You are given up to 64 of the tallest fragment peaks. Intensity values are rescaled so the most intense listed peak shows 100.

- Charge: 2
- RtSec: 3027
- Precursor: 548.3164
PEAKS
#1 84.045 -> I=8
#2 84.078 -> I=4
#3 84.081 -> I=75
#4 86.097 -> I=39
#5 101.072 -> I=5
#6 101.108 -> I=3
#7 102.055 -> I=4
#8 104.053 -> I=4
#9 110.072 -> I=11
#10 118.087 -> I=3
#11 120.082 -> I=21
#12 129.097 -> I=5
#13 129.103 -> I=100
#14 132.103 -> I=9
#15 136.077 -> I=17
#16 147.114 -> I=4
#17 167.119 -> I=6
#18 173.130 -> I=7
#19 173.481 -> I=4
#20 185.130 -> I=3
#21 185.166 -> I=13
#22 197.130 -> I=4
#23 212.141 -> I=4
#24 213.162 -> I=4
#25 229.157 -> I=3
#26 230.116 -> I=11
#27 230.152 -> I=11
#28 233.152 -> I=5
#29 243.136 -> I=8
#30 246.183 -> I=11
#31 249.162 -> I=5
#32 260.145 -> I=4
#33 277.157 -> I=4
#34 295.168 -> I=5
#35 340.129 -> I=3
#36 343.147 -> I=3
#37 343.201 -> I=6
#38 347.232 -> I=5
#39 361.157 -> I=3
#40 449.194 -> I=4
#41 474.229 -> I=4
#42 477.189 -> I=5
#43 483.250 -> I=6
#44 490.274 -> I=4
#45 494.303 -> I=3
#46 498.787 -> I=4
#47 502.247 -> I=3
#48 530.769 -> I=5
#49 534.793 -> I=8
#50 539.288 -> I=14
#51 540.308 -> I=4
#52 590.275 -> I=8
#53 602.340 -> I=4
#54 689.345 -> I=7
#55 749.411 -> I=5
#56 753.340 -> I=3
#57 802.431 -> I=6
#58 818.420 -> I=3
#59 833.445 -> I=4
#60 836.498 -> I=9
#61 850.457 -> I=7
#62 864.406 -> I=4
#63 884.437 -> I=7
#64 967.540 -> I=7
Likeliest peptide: KMTQLFTKV
Conf.: high
Mods: none
Formula: C50H86N12O13S
Intensity explained: 40%
Residues the ladder does not order: T3-L5
Fragment assignments: imm. K-NH3 = 84.081, imm. L/I = 86.097, imm. F = 120.082, y2 = 246.183, y7 = 836.498, imm. Q-NH3 = 84.045, b7 = 850.457, y8 = 967.540, internal-TQL = 343.201, imm. Q = 101.072, b6 = 749.411, y3 = 347.232, b2 = 260.145, imm. M = 104.053, internal-TQLF = 490.274, b5 = 602.340, a1 = 101.108, internal-MTQ = 361.157, y1 = 118.087, y4 = 494.303, internal-MTQ-H2O = 343.147, y2-NH3 = 229.157

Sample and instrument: Species sampled: Homo sapiens. Sample details: run type: fraction series; strain: SK-N-MC expressing HLA-A*02:01; material: cells; health: Ewing sarcoma; treatment: interferon gamma; dose: 100 IU/mL; time: 24 h; extract: HLA class I peptides (bb7.2 immunoprecipitation); fraction: 1. Measurement was carried out with no protease digestion. Fragment spectra were generated by HCD and measured on Orbitrap Fusion.